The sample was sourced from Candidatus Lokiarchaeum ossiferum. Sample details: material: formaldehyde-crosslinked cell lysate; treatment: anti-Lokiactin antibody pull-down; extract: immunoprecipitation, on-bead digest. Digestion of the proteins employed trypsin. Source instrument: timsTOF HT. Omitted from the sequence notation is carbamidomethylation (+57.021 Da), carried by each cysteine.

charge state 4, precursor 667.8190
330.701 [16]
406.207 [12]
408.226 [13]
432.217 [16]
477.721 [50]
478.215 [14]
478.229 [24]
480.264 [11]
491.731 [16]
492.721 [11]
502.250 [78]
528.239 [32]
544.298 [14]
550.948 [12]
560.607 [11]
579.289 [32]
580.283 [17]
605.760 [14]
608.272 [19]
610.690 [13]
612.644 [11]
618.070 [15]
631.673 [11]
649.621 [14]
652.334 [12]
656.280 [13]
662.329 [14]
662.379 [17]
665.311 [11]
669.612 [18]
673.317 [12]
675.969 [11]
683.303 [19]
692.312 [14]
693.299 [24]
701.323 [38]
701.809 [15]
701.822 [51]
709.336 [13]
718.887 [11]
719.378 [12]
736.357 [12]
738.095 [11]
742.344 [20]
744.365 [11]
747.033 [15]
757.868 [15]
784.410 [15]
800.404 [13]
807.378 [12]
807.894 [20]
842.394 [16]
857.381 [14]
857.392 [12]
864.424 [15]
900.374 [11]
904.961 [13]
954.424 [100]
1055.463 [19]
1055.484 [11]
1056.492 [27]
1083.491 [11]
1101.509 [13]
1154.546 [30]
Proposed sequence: HHLNPENTGTWGGIVTPDYFAEGR, probability 90%
PTMs: none
Molecular formula: C119H170N34O37
Error: +0.1 ppm
Backbone bonds with an ion: 11 of 23
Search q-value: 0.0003
Species: Candidatus Lokiarchaeum
Precursor neutral mass: 2667.247 Da
Residues whose order the peaks leave open: H1-N4, P5-N7, T8-T10, W11-G13, A21-R24
Ions assigned:
mz,ion
432.217,y4
477.721,y8^2
491.731,b9-H2O^2
502.250,b4
528.239,y9^2
579.289,y5
692.312,b13-H2O^2
701.323,b13^2
701.822,b13^2+i
742.344,y6
757.868,b14^2
842.394,b7
857.381,y7
954.424,y8
1055.484,y9
1083.491,b10-H2O
1101.509,b10
1154.546,y10